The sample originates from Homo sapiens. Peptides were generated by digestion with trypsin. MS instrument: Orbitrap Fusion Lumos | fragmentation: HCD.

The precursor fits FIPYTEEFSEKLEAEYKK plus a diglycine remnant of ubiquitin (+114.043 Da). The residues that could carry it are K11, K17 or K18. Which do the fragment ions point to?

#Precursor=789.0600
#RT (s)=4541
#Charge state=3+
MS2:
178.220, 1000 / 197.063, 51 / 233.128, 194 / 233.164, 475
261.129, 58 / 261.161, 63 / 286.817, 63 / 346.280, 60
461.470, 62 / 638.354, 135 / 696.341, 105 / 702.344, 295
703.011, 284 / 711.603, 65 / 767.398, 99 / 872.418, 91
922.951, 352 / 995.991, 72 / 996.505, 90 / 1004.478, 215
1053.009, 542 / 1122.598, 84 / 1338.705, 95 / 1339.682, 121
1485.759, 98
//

The site that agrees with y5 at 638.354 and y6 at 767.398 is K11 and not K17. y5 at 638.354 and y6 at 767.398 will fit K11 but will not fit K18. Result: site K11, FIPYTEEFSEK[+114.0429]LEAEYKK.

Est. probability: 99%
Fragment matches:
mz,ion
638.354,y5
767.398,y6
1122.598,y8
1338.705,y10
1485.759,y11
872.418,y13²⁺
922.951,y14²⁺
1004.478,y15²⁺
1053.009,y16²⁺
702.344,y16³⁺
261.161,b2
233.164,a2